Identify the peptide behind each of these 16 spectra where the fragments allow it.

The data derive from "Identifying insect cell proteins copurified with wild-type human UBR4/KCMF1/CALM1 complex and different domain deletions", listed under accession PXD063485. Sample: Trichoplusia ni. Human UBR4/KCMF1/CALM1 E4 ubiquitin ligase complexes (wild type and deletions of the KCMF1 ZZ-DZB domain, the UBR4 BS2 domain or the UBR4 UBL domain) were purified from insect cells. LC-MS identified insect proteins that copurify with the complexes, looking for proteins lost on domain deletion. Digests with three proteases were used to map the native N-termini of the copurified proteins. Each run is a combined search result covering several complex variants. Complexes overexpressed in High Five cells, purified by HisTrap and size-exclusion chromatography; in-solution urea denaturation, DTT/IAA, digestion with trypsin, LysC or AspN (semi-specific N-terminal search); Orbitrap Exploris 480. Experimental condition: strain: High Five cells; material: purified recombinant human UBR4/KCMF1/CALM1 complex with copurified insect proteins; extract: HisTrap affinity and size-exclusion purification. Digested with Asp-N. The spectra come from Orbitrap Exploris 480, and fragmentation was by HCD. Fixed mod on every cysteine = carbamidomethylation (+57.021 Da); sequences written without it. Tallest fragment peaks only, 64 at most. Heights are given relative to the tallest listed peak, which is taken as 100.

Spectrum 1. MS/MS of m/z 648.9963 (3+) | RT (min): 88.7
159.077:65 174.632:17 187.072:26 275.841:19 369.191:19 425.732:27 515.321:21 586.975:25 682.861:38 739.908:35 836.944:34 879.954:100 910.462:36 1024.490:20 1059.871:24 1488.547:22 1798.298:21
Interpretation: DASGHIRLADFGSCLRLG (prob. 90%)
Calculated monoisotopic mass: 1943.9636 Da
Precursor mass error: +1.8 ppm
Bonds covered: 5 of 17
From protein: non-specific serine/threonine protein kinase (LOC113507599, A0A7E5WZD4)
Protein's organism: Trichoplusia ni
Order not fixed by the main ion series: D1-A2, S3-I6, D10-G18
Ions assigned: 879.95 [y16++], 159.08 [a2], 682.86 [y12++], 425.73 [b8++], 187.07 [b2], 586.98 [y16+++], 1024.49 [y9], 369.19 [b7++]

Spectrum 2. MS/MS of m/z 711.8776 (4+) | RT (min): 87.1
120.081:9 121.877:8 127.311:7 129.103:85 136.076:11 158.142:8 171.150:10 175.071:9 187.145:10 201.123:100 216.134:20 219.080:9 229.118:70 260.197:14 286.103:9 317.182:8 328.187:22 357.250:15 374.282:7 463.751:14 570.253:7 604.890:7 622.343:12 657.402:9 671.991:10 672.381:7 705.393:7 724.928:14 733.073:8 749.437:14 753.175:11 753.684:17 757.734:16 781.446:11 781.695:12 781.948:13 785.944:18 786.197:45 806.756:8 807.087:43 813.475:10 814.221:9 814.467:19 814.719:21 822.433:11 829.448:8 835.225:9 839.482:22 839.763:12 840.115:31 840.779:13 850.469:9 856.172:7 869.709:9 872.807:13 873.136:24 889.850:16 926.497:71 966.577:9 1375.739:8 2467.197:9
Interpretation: DIVVFGRACALTVAETSKPGDTQAPLK (prob. 90%)
Calculated monoisotopic mass: 2843.4851 Da
Precursor mass error: -1.3 ppm
Bonds covered: 9 of 26
From protein: Succinate dehydrogenase [ubiquinone] flavoprotein subunit, mitochondrial (LOC113493067, A0A7E5VEH7)
Protein's organism: Trichoplusia ni
Order not fixed by the main ion series: D1-I2, G6-K18, G20-D21, T22-A24, L26-K27
Ions assigned: 201.12 [a2], 129.10 [y1-H2O], 926.50 [y9], 229.12 [b2], 873.14 [y25+++ M+1], 328.19 [b3], 757.73 [y22+++], 357.25 [y3], 260.20 [y2], 463.75 [y9++], 872.81 [y25+++], 657.40 [y6], 120.08 [F immonium], 806.76 [y23+++], 829.45 [y8], 317.18 [int(TSK)], 570.25 [int(PGDTQA)]

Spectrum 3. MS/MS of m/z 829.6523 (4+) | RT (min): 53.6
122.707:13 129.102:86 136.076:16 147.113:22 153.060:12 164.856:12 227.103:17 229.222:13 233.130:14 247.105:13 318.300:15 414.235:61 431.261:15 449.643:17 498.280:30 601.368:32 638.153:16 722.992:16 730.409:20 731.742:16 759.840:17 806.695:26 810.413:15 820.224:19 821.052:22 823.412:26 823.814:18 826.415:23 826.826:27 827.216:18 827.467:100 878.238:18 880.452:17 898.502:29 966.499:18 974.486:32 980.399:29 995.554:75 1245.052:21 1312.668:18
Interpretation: DNQDYKSEPYKSESGFKSTEPAPEAVGQVK (prob. 90%)
Calculated monoisotopic mass: 3314.5579 Da
Precursor mass error: +6.7 ppm
Bonds covered: 10 of 29
From protein: Cyclin-dependent kinase 12 (LOC113492083, A0A7E5VA88)
Protein's organism: Trichoplusia ni
Order not fixed by the main ion series: D1-E8, P9-K11, S12-K17, S18-E20, A25-V26, G27-V29
Ions assigned: 827.47 [y8], 129.10 [y1-H2O], 995.55 [y10], 414.24 [y8++], 974.49 [y19++], 601.37 [y6], 498.28 [y10++], 898.50 [y9], 980.40 [b8], 806.70 [b21+++], 147.11 [y1], 1245.05 [b22++], 730.41 [y7], 1312.67 [y13], 227.10 [int(EP)], 136.08 [Y immonium], 431.26 [y4]

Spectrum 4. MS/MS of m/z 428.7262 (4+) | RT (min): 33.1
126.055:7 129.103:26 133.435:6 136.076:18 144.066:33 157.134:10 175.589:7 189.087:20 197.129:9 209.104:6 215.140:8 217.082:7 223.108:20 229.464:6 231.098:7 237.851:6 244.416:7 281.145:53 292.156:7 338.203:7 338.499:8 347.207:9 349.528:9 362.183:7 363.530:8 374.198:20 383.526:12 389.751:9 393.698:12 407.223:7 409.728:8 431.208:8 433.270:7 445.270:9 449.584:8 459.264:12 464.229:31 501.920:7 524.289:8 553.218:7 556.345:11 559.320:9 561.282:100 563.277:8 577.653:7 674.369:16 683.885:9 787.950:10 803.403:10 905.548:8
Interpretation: DTELHGKKELPGRTM (prob. 90%)
Calculated monoisotopic mass: 1710.8723 Da
Precursor mass error: +2.0 ppm
Bonds covered: 6 of 14
From protein: Protein furry isoform X1 (LOC113504291, A0A7E5WQ86)
Protein's organism: Trichoplusia ni
Order not fixed by the main ion series: D1-T2, L4-K8, G12-M15
Ions assigned: 561.28 [y5], 281.15 [y5++], 464.23 [y4], 189.09 [a2], 674.37 [y6], 393.70 [y7-NH3++], 803.40 [y7], 683.89 [y12++], 217.08 [b2]

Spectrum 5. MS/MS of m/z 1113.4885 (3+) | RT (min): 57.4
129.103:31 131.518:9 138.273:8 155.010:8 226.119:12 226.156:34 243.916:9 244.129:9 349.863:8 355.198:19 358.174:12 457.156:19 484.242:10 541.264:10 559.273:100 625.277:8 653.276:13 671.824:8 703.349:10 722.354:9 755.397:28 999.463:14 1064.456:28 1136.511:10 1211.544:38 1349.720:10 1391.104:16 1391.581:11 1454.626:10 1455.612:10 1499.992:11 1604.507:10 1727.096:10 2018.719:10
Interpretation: DKNSLYCEKALGECSEGGEPDDEPVPKEEG (prob. 90%)
Calculated monoisotopic mass: 3337.4238 Da
Precursor mass error: +5.9 ppm
Bonds covered: 7 of 29
From protein: Ankyrin repeat domain-containing protein 17 isoform X1 (LOC113496677, A0A7E5VUF2)
Protein's organism: Trichoplusia ni
Order not fixed by the main ion series: D1-K2, S4-E16, G17-E19, P20-D21, D22-E23, P24-V25, P26-G30
Ions assigned: 559.27 [y5], 1211.54 [y11], 226.16 [int(PK)], 755.40 [y7], 1064.46 [b19++], 457.16 [int(EPDD)], 355.20 [int(PKE)], 999.46 [y9], 653.28 [int(PDDEPV)], 358.17 [b3], 226.12 [b2-H2O], 703.35 [b6-H2O], 484.24 [int(PKEE)], 1454.63 [y14], 541.26 [b5-NH3], 244.13 [b2]

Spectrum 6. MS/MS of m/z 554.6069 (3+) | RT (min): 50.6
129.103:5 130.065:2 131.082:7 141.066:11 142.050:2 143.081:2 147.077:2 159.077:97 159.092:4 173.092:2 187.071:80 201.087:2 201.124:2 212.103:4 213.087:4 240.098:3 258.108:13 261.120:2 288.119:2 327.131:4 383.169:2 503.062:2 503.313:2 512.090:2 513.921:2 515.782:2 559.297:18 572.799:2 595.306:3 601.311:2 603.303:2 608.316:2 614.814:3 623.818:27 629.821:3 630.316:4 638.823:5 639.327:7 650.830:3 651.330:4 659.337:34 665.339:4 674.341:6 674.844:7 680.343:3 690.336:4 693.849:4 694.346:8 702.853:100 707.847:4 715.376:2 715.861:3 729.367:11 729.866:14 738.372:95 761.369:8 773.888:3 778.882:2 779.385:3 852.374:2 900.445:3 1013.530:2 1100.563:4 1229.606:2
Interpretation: DAASAESLRASWRNQ (prob. 99%)
Calculated monoisotopic mass: 1660.7917 Da
Precursor mass error: +4.3 ppm
Bonds covered: 12 of 14
From protein: Pre-mRNA-splicing regulator female-lethal(2)D (LOC113505526, A0A7E5WU53)
Protein's organism: Trichoplusia ni
Order not fixed by the main ion series: L8-R9, W12-R13
Ions assigned: 702.85 [y12++], 159.08 [a2], 738.37 [y13++], 187.07 [b2], 659.34 [y11++], 623.82 [y10++], 559.30 [y9++], 729.87 [y13-NH3++], 258.11 [b3], 729.37 [y13-H2O++], 761.37 [y6], 694.35 [y12-NH3++], 693.85 [y12-H2O++], 1100.56 [y9-NH3], 159.09 [W immonium], 651.33 [y11-NH3++ M+1], 327.13 [b4-H2O], 690.34 [y5], 650.83 [y11-NH3++], 614.81 [y10-H2O++], 900.45 [y7-NH3], 240.10 [b3-H2O], 773.89 [y14++], 515.78 [y8++], 288.12 [int(SAE)], 261.12 [y2], 1013.53 [y8-NH3], 147.08 [y1], 201.09 [int(AE)], 1229.61 [y10-NH3], 143.08 [int(AA)], 173.09 [int(AE-CO)], 201.12 [int(SL)], 603.30 [y4]

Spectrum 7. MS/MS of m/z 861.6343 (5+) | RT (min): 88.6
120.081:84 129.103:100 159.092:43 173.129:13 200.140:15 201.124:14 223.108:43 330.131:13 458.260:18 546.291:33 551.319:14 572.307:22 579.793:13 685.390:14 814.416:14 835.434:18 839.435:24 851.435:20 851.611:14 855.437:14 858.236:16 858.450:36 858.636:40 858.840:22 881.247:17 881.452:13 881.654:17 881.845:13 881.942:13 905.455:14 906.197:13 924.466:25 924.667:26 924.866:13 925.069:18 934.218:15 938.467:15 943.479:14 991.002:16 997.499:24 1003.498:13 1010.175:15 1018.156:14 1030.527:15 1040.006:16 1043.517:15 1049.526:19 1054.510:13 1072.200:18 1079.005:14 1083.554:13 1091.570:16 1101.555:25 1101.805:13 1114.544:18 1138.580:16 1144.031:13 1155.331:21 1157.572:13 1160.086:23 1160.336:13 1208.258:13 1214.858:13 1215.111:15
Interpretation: DTKLNIGNSNTGVSSNKSIFEFSKDNKTDAPNTEVKSIFG (prob. 90%)
Calculated monoisotopic mass: 4303.1244 Da
Precursor mass error: +2.5 ppm
Bonds covered: 12 of 39
From protein: E3 SUMO-protein ligase RanBP2-like (LOC113492734, A0A7E5VD10)
Protein's organism: Trichoplusia ni
Order not fixed by the main ion series: D1-L4, G7-S9, N10-T11, S14-E21, F22-S23, K24-A30, P31-V35, K36-I38, F39-G40
Ions assigned: 120.08 [F immonium], 223.11 [y2], 546.29 [y10++], 839.44 [b8-NH3], 997.50 [y27+++], 572.31 [b5], 1049.53 [y19++], 458.26 [b4], 858.24 [precursor-NH3^5], 1091.57 [y10], 1030.53 [y28+++], 685.39 [b6], 943.48 [b9], 814.42 [b23+++], 551.32 [y5], 579.79 [b11++]

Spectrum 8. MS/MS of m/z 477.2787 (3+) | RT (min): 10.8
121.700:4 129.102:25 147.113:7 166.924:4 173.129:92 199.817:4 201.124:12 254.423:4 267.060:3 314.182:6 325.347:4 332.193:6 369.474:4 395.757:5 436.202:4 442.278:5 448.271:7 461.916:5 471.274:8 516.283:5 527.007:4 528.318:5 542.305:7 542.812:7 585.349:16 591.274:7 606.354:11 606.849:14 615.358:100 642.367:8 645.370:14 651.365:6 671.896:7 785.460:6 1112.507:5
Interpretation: SLGARATKGGAKGGAK (prob. 90%)
Calculated monoisotopic mass: 1428.8161 Da
Precursor mass error: -1.3 ppm
Bonds covered: 6 of 15
From protein: Protein lingerer-like (LOC113503108, A0A7E5WKS7)
Protein's organism: Trichoplusia ni
Order not fixed by the main ion series: G3-K8, G9-K12
Ions assigned: 615.36 [y14++], 173.13 [a2], 129.10 [y1-H2O], 645.37 [y8], 606.85 [b14++], 201.12 [b2], 606.35 [y14-H2O++], 471.27 [precursor-H2O+++], 642.37 [b15++], 542.81 [y12-NH3++], 147.11 [y1], 448.27 [y15+++], 671.90 [y15++], 314.18 [y4-H2O], 332.19 [y4], 785.46 [b8]

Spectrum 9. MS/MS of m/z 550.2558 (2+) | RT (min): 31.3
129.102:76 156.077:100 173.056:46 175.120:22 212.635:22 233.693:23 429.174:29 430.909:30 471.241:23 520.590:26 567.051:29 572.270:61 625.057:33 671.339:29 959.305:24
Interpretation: DGANAVSETVH (prob. 90%)
Calculated monoisotopic mass: 1098.4942 Da
Precursor mass error: +2.6 ppm
Bonds covered: 4 of 10
From protein: Ankyrin-1-like isoform X1 (LOC113497879, A0A7E5VYS0)
Protein's organism: Trichoplusia ni
Order not fixed by the main ion series: D1-G2, A3-A5, S7-V10
Ions assigned: 156.08 [y1], 572.27 [y5], 173.06 [b2], 429.17 [b5], 671.34 [y6]

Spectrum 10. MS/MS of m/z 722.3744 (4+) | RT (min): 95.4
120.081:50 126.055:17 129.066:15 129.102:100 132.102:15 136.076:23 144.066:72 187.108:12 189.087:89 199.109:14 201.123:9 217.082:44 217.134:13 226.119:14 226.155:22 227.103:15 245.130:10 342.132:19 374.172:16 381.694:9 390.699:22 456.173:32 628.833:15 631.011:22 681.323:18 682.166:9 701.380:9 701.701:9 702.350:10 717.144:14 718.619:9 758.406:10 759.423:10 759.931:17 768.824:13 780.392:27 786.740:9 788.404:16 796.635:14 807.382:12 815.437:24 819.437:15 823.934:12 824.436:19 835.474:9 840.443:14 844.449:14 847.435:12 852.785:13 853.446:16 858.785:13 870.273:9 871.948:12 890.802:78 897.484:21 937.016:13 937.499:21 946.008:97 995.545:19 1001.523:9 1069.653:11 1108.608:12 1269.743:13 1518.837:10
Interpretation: DTPEDNPKVPFEFTEANQKRVQALL (prob. 90%)
Calculated monoisotopic mass: 2885.4559 Da
Precursor mass error: +4.3 ppm
Bonds covered: 9 of 24
From protein: NADH dehydrogenase [ubiquinone] flavoprotein 2, mitochondrial-like (LOC113497892, A0A7E5VZG6)
Protein's organism: Trichoplusia ni
Order not fixed by the main ion series: D1-T2, P3-E4, D5-K8, F11-E12, F13-T14, E15-A16, N17-L24
Ions assigned: 946.01 [y16++], 189.09 [a2], 890.80 [y23+++], 120.08 [F immonium], 217.08 [b2], 456.17 [int(PEDN)], 815.44 [y21+++], 631.01 [y16+++], 897.48 [y15++], 937.50 [y16-NH3++], 995.55 [y17++], 342.13 [int(PED)], 681.32 [int(PEDNPK)], 759.93 [y13++ M+1], 374.17 [int(PFE)], 132.10 [y1], 1269.74 [y11], 1069.65 [y9], 759.42 [y13++]

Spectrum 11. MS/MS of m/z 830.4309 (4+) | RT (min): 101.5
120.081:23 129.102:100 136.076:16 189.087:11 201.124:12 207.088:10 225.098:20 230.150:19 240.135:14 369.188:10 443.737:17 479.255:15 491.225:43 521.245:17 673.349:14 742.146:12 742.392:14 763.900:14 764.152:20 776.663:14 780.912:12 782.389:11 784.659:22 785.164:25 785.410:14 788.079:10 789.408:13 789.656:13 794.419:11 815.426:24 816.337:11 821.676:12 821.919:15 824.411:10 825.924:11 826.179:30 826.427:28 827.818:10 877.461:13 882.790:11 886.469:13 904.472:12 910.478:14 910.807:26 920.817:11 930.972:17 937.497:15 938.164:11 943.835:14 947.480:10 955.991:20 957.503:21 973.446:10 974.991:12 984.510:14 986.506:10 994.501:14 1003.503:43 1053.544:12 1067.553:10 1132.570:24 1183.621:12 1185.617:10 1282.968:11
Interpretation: DTTKNIAAAAVEKGTTAIGSARDTVANTVHSTF (prob. 90%)
Calculated monoisotopic mass: 3317.6852 Da
Precursor mass error: +2.8 ppm
Bonds covered: 9 of 32
From protein: Perilipin-4-like isoform X1 (LOC113502218, A0A7E5WFK9)
Protein's organism: Trichoplusia ni
Order not fixed by the main ion series: D1-I6, V11-E12, T15-T28, H30-F33
Ions assigned: 491.23 [y4], 1003.50 [y20++], 826.18 [precursor-NH3++++], 826.43 [precursor-NH3++++ M+1], 910.81 [b28+++ M+1], 815.43 [b8], 120.08 [F immonium], 957.50 [b10], 443.74 [b9++], 479.26 [b10++], 673.35 [b6], 910.48 [b28+++], 994.50 [y20-H2O++], 886.47 [b9], 974.99 [y19++], 825.92 [precursor-H2O++++], 189.09 [a2], 882.79 [y27+++], 1185.62 [b12], 1067.55 [y21++], 788.08 [y23+++]

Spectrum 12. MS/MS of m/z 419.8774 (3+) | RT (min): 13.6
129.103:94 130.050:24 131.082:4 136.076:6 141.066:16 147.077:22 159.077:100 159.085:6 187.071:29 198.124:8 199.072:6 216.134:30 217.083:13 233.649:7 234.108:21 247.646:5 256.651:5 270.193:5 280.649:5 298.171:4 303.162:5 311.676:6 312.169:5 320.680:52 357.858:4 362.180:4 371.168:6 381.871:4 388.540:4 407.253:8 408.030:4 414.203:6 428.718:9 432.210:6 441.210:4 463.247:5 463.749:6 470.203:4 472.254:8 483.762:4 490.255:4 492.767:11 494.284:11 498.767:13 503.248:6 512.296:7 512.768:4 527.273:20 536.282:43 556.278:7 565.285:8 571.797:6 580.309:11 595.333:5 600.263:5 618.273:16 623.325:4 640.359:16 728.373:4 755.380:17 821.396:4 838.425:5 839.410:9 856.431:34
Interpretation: DASKTDLRHSQ (prob. 99%)
Calculated monoisotopic mass: 1256.6109 Da
Precursor mass error: -0.4 ppm
Bonds covered: 10 of 10
From protein: Golgi-specific brefeldin A-resistance guanine nucleotide exchange factor 1 (LOC113503891, A0A7E5WNB1)
Protein's organism: Trichoplusia ni
Order not fixed by the main ion series: none
Ions assigned: 159.08 [a2], 320.68 [y5++], 536.28 [y9++], 856.43 [y7], 216.13 [int(SK)], 187.07 [b2], 130.05 [y1-NH3], 147.08 [y1], 234.11 [y2], 527.27 [y4], 755.38 [y6], 640.36 [y5], 618.27 [b6], 217.08 [y2-NH3], 492.77 [y8++], 494.28 [int(LRHS)], 428.72 [y7++], 839.41 [y7-NH3], 198.12 [int(SK-H2O)], 407.25 [int(LRH)], 556.28 [b10++], 432.21 [int(SKTD)], 311.68 [y5-H2O++], 414.20 [precursor-NH3+++], 571.80 [y10++], 503.25 [b5], 371.17 [y3], 312.17 [y5-NH3++], 838.43 [y7-H2O], 600.26 [b6-H2O], 270.19 [int(LR)], 483.76 [y8-H2O++], 623.33 [y5-NH3], 357.86 [y9+++], 512.77 [b9++]

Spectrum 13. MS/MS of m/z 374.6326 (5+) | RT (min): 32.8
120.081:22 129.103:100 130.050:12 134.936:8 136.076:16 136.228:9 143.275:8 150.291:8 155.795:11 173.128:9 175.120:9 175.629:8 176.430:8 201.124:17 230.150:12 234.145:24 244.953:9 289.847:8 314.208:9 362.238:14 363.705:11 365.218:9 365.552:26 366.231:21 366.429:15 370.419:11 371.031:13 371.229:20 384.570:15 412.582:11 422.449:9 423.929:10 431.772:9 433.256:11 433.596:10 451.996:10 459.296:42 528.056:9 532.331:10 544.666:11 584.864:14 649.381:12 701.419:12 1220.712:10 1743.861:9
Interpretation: (ac)-SKQGKRKITVELPKSK (prob. 90%)
Calculated monoisotopic mass: 1868.1207 Da
Precursor mass error: +3.1 ppm
Bonds covered: 6 of 15
From protein: Zinc finger CCCH domain-containing protein 13-like (LOC113493248, A0A7E5VF55)
Protein's organism: Trichoplusia ni
Order not fixed by the main ion series: K2-V10, S15-K16
Ions assigned: 129.10 [y1-H2O], 459.30 [y4], 234.15 [y2], 371.23 [precursor-NH3^5], 362.24 [y3], 584.86 [b10++], 371.03 [precursor-H2O^5], 649.38 [b11++], 701.42 [y6], 230.15 [y4++], 130.05 [b1], 433.26 [b11+++], 314.21 [int(ITV)]

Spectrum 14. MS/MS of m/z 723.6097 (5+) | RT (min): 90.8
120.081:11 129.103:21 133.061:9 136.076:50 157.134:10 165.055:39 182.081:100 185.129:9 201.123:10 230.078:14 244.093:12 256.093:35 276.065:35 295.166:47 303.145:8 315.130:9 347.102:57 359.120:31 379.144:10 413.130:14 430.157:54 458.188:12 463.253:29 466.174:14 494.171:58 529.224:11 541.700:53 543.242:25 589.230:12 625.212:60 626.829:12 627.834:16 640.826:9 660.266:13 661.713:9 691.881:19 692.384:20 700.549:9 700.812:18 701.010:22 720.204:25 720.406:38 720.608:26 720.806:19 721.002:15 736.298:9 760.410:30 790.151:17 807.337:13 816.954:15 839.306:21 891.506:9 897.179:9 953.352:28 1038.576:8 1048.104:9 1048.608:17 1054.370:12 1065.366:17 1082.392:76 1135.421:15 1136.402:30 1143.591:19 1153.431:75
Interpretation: DRVYRQLVANKPVLESLLHKISEHRLEGRTG (prob. 60%)
Ions assigned: 136.08 [Y immonium], 720.41 [precursor-NH3^5 M+1], 760.41 [y13++], 463.25 [y8++], 720.61 [precursor-NH3^5 M+2], 720.20 [precursor-NH3^5], 692.38 [y18+++], 720.81 [precursor-NH3^5 M+3], 691.88 [y12++], 1048.61 [b18++ M+1], 627.83 [y11++], 816.95 [y14++], 897.18 [b23+++], 1048.10 [b18++], 891.51 [b15++]

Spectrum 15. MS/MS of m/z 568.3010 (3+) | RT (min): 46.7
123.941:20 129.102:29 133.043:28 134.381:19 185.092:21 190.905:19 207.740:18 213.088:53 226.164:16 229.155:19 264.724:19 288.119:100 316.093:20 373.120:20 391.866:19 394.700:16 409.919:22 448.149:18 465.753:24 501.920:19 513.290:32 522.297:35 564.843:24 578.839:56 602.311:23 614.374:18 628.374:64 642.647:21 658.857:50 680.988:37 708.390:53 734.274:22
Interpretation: DRVTSKDKLLVCPDG (prob. 90%)
Calculated monoisotopic mass: 1701.8720 Da
Precursor mass error: +5.4 ppm
Bonds covered: 5 of 14
From protein: Chromatin-remodeling ATPase INO80 (LOC113499600, A0A7E5W5J5)
Protein's organism: Trichoplusia ni
Order not fixed by the main ion series: D1-K8, P13-G15
Ions assigned: 288.12 [y3], 628.37 [b11++], 578.84 [b10++], 213.09 [int(PD)], 708.39 [b12++], 522.30 [b9++], 513.29 [b9-H2O++], 133.04 [C(cam) immonium], 465.75 [b8++], 185.09 [int(PD-CO)], 373.12 [int(CPD)], 448.15 [y4]

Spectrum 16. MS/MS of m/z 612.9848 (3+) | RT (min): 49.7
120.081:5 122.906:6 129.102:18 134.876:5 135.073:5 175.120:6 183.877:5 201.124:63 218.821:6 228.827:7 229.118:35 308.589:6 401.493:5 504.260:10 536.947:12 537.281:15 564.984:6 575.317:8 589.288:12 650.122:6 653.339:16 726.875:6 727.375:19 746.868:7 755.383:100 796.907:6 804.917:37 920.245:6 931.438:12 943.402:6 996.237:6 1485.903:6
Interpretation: DLVGFKTQPERNNYR (prob. 90%)
Calculated monoisotopic mass: 1835.9278 Da
Precursor mass error: +2.6 ppm
Bonds covered: 6 of 14
From protein: non-specific serine/threonine protein kinase (LOC113495656, A0A7E5VPP5)
Protein's organism: Trichoplusia ni
Order not fixed by the main ion series: D1-L2, T7-Y14
Ions assigned: 755.38 [y12++], 201.12 [a2], 804.92 [y13++], 229.12 [b2], 653.34 [y10++], 537.28 [y13+++ M+1], 589.29 [y9++], 536.95 [y13+++], 931.44 [y7-NH3], 746.87 [y12-NH3++], 175.12 [y1], 726.88 [y11++], 120.08 [F immonium]